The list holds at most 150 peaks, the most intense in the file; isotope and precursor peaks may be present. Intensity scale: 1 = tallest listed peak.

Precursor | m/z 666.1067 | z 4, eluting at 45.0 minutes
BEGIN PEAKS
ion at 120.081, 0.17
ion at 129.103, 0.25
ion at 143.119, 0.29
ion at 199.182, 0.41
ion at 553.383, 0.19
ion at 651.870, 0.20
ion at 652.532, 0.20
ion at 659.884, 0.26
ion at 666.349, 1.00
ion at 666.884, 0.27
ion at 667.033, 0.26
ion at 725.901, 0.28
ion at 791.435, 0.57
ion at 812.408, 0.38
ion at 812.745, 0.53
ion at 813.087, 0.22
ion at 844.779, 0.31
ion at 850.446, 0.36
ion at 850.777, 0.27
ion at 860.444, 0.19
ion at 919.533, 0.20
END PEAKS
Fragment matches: y6 at 791.435 | y7 +K at 919.533 | y11²⁺ at 659.884 | y21³⁺ at 812.408 | b5 at 553.383 | a2 at 199.182 | imm F at 120.081 | y21³⁺ isotope at 812.745 | y21³⁺ 2nd isotope at 813.087
Putative peptide: ILARVPDNSDMMTAVQKFENLLR
How sure: 60%

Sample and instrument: organism=Acididesulfobacillus acetoxydans. The sample: strain: DSM 29876; material: cells; medium: anoxic basal medium with glycerol and yeast extract; time: mid-exponential phase; treatment: nitrate as electron acceptor (20 mM nitrate). Proteolysis: trypsin. How were the spectra acquired? On Orbitrap Exploris 480, using HCD.